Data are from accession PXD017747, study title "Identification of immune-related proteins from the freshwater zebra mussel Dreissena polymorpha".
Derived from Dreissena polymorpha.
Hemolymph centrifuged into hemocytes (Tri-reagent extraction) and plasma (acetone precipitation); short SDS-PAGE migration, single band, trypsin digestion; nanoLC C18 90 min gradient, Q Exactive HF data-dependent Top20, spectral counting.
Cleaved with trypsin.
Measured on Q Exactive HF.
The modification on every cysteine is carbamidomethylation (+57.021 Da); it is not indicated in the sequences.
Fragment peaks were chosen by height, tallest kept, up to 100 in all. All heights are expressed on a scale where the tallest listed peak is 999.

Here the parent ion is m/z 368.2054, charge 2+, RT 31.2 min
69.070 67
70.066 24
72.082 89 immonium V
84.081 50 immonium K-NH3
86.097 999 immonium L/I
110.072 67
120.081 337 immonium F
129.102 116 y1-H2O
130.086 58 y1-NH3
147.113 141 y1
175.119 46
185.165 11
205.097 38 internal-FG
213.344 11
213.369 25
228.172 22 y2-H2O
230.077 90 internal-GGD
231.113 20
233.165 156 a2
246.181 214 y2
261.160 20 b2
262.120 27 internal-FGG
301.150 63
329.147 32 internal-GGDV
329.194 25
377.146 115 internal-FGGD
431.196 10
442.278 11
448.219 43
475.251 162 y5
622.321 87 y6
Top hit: IFGGDVK 0.90
Molecular formula: C34H54N8O10 | Error: -0.1 ppm | Cleavages seen: 4 of 6 | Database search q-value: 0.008 | Protein match: Protein disulfide-isomerase (DPMN_032325, A0A9D4M3R1) | Residues: 245-251 | Taxon: Dreissena polymorpha | Precursor neutral mass: 734.396 Da